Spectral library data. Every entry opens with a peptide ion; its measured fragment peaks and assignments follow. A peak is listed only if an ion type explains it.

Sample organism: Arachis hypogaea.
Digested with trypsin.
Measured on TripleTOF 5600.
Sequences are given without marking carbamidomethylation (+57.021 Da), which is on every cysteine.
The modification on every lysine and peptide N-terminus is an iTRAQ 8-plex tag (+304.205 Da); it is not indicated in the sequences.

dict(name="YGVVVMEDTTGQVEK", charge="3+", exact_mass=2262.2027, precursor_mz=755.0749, peaks=[(136.076,31,"imm(Y)"),(305.214,44,"cleaved tag"),(376.118,11,"internal MED"),(451.316,57,"y1"),(468.269,29,"b1"),(525.299,39,"b2"),(580.364,58,"y2"),(596.381,22,"a3"),(624.370,71,"b3"),(679.433,23,"y3"),(723.432,100,"b4"),(822.505,11,"b5")])
Match confidence: very high

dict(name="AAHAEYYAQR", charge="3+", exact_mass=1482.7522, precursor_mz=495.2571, peaks=[(110.071,100,"imm(H)"),(136.074,29,"imm(Y)"),(158.092,3,"y1-NH3"),(173.093,3,"internal AE-CO"),(175.118,16,"y1"),(181.108,5,"internal AH-CO"),(200.103,6,"internal AQ"),(201.087,5,"internal AE"),(209.104,6,"internal AH"),(286.149,7,"y2-NH3"),(303.180,4,"y2"),(305.212,8,"cleaved tag"),(327.133,4,"internal YY"),(348.253,6,"a1"),(357.189,6,"y3-NH3"),(364.149,4,"internal AEY"),(374.218,8,"y3"),(376.248,83,"b1"),(419.289,15,"a2"),(447.285,81,"b2"),(520.251,4,"y4-NH3"),(537.278,16,"y4"),(556.350,9,"a3"),(584.342,26,"b3"),(655.379,8,"b4"),(700.340,25,"y5"),(784.418,10,"b5"),(829.377,16,"y6"),(900.412,24,"y7"),(947.497,5,"b6"),(1037.483,3,"y8"),(1483.761,10,"precursor")])
Match confidence: very high

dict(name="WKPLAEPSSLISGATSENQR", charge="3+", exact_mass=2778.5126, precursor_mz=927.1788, peaks=[(159.094,28,"imm(W)"),(175.119,42,"y1"),(463.306,42,"a1"),(491.286,34,"b1"),(633.285,22,"y5"),(667.411,62,"b6^2"),(734.337,43,"y6"),(805.385,27,"y7"),(862.411,54,"y8"),(923.600,38,"b2"),(949.436,100,"y9"),(1062.527,48,"y10"),(1133.713,24,"b4"),(1204.777,38,"b5"),(1333.796,26,"b6"),(1446.732,50,"y14"),(1586.917,27,"b9-H2O"),(1700.021,34,"b10-H2O"),(1718.021,40,"b10")])
Match confidence: very high

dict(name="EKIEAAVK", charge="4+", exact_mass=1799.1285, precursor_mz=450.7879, peaks=[(102.055,5,"imm(E)"),(305.210,25,"cleaved tag"),(434.250,41,"b1"),(550.384,23,"y2"),(621.412,8,"y3"),(692.456,5,"y4"),(804.488,6,"y5-NH3"),(838.563,15,"a2"),(866.553,100,"b2"),(979.626,26,"b3"),(1108.675,51,"b4"),(1179.732,34,"b5"),(1222.746,5,"a6"),(1250.747,28,"b6")])
Match confidence: high